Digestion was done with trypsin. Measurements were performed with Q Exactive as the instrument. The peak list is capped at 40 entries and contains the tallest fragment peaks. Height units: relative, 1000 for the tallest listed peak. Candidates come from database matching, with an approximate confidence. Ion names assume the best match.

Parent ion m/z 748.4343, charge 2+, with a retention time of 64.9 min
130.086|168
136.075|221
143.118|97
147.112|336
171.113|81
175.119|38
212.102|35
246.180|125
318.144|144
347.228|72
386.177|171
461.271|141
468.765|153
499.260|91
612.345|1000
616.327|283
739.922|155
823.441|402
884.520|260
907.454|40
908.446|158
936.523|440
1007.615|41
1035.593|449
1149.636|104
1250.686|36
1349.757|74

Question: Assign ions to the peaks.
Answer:
  147.112 y1 +K
  246.180 y2 +V
  347.228 y3 +T
  461.271 y4 +N
  884.520 y8
  386.177 b3 +RND
  499.260 b4 +L
  612.345 b5 +I
  823.441 b7 +PN
  936.523 b8 +L
  468.765 b8(2+)
  1035.593 b9 +V
  1149.636 b10 +N
  1250.686 b11 +T
  1349.757 b12 +V
  130.086 y1-17
  739.922 p-17(2+)
  212.102 internal-PN

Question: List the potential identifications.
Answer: RNDLIPNLVNTVK
Conf.: 0.99

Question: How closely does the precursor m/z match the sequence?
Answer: The calculated m/z comes out at 748.4332, for an error of +1.5 ppm.